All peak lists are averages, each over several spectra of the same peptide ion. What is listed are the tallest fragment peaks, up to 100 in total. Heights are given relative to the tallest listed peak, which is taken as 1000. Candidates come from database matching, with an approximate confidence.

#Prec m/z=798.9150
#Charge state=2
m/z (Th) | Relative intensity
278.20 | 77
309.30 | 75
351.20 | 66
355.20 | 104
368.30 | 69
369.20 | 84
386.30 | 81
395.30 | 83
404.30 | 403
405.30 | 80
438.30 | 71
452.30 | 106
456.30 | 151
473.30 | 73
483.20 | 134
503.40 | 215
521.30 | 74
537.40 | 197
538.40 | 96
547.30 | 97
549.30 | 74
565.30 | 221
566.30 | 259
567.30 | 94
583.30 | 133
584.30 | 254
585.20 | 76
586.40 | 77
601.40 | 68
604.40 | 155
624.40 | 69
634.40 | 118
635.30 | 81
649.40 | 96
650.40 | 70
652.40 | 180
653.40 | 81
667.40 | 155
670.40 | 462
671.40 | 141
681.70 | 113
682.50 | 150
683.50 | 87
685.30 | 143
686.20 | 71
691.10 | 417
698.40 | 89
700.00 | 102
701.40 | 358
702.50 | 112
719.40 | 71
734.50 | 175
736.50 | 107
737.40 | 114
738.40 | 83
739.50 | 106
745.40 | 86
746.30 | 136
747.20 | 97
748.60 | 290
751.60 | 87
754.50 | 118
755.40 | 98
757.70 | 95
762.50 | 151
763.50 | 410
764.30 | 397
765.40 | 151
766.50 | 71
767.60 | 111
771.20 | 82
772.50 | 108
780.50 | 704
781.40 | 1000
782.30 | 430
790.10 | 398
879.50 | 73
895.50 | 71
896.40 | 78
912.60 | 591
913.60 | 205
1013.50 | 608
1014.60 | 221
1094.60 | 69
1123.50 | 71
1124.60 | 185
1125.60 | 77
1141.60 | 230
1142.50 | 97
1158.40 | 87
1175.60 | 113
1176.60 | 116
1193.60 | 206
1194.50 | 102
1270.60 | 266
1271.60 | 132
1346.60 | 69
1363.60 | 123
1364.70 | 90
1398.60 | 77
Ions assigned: y4 at 404.30; y5 at 503.40; y6 at 604.40; y7 at 701.40; y7++ at 351.20; y9 at 912.60; y10 at 1013.50; y11 at 1141.60; y12 at 1270.60; y13 at 1398.60; y13++ at 700.00; y14++ at 748.60; b4 at 456.30; b5 at 584.30; b6 at 685.30; b8 at 896.40; b10 at 1094.60; b11 at 1193.60; y4-H2O at 386.30; y6-H2O at 586.40; y9-NH3 at 895.50; y11-H2O at 1123.50; y11-NH3 at 1124.60; b3-H2O at 309.30; b4-H2O at 438.30; b5-H2O at 566.30; b6-H2O at 667.40; b7-H2O at 781.40; b8-NH3 at 879.50; b11-H2O at 1175.60; b11-NH3 at 1176.60; b13-NH3 at 1346.60; parent-H2O++ at 790.10; y4 13C at 405.30; b5 13C at 585.20; b6 13C at 686.20; y7 13C at 702.50; b7-H2O 13C at 782.30; y9 13C at 913.60; y10 13C at 1014.60; y11-NH3 13C at 1125.60; y11 13C at 1142.50; b11 13C at 1194.50; y12 13C at 1271.60
Peptide candidates: {"TPQEQTNPPTVGLSK": 0.99}
Formula: C68H113N19O25 | Explained intensity: 53% | Backbone bonds with an ion: 10 of 14 | Protein: Methionine aminopeptidase 2 (fma2, O60085) | Organism: Schizosaccharomyces pombe

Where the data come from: The sample derives from Schizosaccharomyces pombe. Fragmentation: CID. Low-resolution MS/MS; allow 0.5 m/z on fragment masses.